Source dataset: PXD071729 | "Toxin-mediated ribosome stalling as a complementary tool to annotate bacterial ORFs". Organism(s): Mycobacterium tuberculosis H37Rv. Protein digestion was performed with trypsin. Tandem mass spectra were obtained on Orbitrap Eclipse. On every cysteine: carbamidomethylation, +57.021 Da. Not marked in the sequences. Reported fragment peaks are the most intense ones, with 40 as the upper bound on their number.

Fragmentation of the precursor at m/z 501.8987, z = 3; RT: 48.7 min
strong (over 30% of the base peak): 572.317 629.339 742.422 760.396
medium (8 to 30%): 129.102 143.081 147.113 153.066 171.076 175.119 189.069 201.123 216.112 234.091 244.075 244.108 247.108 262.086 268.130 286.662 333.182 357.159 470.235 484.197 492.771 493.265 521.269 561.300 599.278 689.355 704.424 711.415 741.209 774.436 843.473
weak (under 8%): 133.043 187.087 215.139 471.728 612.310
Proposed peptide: LPSTEMM[Oxidation]VEHGEK 55%; else LPSTEM[Oxidation]MVEHGEK 35%
Taxon: Mycobacterium tuberculosis
Neutral mass: 1502.674 Da
Identified fragments, assuming the first: 129.10 is y1-H2O | 147.11 is y1 | 333.18 is y3 | 470.24 is y4 | 599.28 is y5